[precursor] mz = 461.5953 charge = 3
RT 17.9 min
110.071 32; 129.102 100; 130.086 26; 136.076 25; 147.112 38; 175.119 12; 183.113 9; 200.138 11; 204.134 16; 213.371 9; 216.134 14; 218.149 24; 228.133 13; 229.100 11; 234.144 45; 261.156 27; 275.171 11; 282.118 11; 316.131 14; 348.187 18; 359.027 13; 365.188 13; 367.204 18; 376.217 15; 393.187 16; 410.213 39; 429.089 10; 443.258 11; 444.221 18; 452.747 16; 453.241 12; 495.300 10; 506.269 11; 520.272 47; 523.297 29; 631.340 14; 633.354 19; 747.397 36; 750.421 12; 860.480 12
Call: KSGHIINIGSTAGK
Match probability: 99%
Other possibilities: none found
Modified residues: none; Elemental formula: C59H103N19O19; Calculated mass: 1381.7678 Da; Cleavages seen: 10 of 13; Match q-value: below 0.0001; Order not fixed by the main ion series: K1-S2, G3-H4, G9-S10
Peak labels:
mz,ion
110.071,H immonium
129.102,y1-H2O
130.086,y1-NH3
147.112,y1
200.138,int. IN-CO
204.134,y2
216.134,b2
228.133,int. IN
275.171,y3
282.118,int. SGH
367.204,b7-NH3^2
376.217,y4
393.187,b4-NH3
410.213,b4
495.300,a5
506.269,b5-NH3
520.272,y6
523.297,b5
633.354,y7
747.397,y8
750.421,b7
860.480,y9

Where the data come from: The sample was obtained from Maribacter sp. MAR_2009_72. Sample details: strain: MAR_2009_72 (DSM 29384); material: cells; medium: HaHa_100V with 0.3 g/L casamino acids; treatment: galactose; dose: 2 g/L; time: harvest at OD600 0.25. Protease used: trypsin. Spectra were recorded on Q Exactive HF using HCD fragmentation.